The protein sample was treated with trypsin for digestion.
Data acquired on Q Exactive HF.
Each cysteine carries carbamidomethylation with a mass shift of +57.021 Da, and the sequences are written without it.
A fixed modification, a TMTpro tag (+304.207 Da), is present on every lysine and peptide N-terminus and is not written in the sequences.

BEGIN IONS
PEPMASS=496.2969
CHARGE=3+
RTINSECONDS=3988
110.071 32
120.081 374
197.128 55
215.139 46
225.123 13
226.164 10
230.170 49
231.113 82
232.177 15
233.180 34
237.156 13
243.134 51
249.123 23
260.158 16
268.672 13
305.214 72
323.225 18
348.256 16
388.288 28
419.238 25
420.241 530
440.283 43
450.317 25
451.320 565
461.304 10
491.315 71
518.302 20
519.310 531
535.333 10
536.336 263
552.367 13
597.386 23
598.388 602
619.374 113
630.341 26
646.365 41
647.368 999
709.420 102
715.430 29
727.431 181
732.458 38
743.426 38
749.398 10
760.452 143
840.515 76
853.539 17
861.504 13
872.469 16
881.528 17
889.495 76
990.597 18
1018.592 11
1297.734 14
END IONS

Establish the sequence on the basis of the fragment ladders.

The precursor, m/z 496.2969 with charge state 3+, has neutral mass 1485.869 Da.

y ladder (C-terminus first), start = water + proton (19.018):
y1 451.320: +432.302 = K(+304.21)
y2 598.388: +147.068 = F
y3 727.431: +129.043 = E
y4 840.515: +113.084 = L/I
Taking the last y ion from MH+ leaves 646.36 = unidentified residues

Take a proton (1.007) as the start and read the b series from the N-terminus:
b1 420.241: +419.234 = D with the terminal +304.21
b2 519.310: +99.069 = V
b3 647.368: +128.058 = Q
b4 760.452: +113.084 = L/I
b5 889.495: +129.043 = E
From the final b ion to the whole peptide (MH+ minus water): 579.37 = a gap consistent with F + K(+304.21)

matched_peptide = DVQLEFK; calculated_mass = 1485.869 Da. The masses do not tell L from I, so that choice is not read from the ladders.

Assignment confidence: secure, 99%
Peaks accounted for: 120.081 -> F immonium; 215.139 -> internal LE-CO; 225.123 -> internal LE-H2O; 226.164 -> y1++; 243.134 -> internal LE; 305.214 -> intact tag; 420.241 -> b1+; 451.320 -> y1+; 491.315 -> a2+; 519.310 -> b2+; 598.388 -> y2+; 619.374 -> a3+; 630.341 -> b3-NH3+; 647.368 -> b3+; 709.420 -> y3-H2O+; 727.431 -> y3+; 732.458 -> a4+; 743.426 -> b4-NH3+; 760.452 -> b4+; 840.515 -> y4+; 861.504 -> a5+; 872.469 -> b5-NH3+; 889.495 -> b5+